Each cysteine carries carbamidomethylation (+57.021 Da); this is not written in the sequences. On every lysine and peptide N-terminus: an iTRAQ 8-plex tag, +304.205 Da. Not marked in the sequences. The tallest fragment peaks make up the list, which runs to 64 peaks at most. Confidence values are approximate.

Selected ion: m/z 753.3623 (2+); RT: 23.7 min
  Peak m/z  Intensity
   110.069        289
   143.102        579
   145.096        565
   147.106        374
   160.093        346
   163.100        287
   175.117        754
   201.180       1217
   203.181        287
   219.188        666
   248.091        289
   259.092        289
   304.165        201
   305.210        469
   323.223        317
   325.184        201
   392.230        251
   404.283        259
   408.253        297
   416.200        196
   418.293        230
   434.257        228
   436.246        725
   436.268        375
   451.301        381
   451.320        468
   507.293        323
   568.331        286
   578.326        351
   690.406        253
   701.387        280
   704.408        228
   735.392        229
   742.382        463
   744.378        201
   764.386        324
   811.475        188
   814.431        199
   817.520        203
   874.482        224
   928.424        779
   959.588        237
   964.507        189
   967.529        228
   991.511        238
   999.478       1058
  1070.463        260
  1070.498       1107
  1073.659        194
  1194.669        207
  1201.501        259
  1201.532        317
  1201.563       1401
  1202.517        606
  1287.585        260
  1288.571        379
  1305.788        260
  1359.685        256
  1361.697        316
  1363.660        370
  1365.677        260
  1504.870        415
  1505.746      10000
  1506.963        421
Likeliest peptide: MAAGEGSFFER - 90%
PTMs: only the fixed ones
Calculated mass: 1504.7287 Da
Precursor error: -12.4 ppm
Matched intensity: 44%
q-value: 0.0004
Identified fragments: 175.117 is y1; 304.165 is y2; 928.424 is y8; 1070.498 is y10; 436.246 is b1; 507.293 is b2; 578.326 is b3; 764.386 is b5; 408.253 is a1; 744.378 is prec-H2O 2+; 1505.746 is prec

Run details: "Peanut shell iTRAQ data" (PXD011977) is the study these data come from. The origin of the sample is Arachis hypogaea. Proteolytic enzyme: trypsin. Mass spectrometer used: TripleTOF 5600.